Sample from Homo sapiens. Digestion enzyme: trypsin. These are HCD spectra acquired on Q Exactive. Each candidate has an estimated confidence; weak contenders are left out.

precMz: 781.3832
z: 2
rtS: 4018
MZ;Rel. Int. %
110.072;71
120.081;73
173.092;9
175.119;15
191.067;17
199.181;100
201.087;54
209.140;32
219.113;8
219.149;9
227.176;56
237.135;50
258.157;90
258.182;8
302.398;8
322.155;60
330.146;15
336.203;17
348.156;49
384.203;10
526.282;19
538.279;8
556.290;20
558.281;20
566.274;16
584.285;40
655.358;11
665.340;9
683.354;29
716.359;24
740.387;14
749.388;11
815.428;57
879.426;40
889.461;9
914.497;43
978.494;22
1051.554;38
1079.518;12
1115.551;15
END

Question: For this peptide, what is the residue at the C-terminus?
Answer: Arginine (R)

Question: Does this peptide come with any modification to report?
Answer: Yes, this peptide carries oxidation on M12.

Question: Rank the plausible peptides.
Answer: EAFVHVVTLEDM(+15.99)R (0.90)

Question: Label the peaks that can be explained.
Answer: 175.119 y1, 322.155 y2, 879.426 y7, 978.494 y8, 1115.551 y9, 558.281 y9²⁺, 201.087 b2, 348.156 b3, 584.285 b5, 683.354 b6, 258.157 y2-CH4SO, 716.359 y6-CH4SO, 815.428 y7-CH4SO, 914.497 y8-CH4SO, 1051.554 y9-CH4SO, 526.282 y9-CH4SO²⁺, 330.146 b3-H2O, 566.274 b5-H2O, 665.340 b6-H2O, 173.092 a2, 556.290 a5, 655.358 a6, 749.388 precursor-CH4SO²⁺, 209.140 int VH-CO, 219.113 int AF, 237.135 int VH, 336.203 int VHV, 384.203 int FVH, 110.072 imm. H, 120.081 imm. F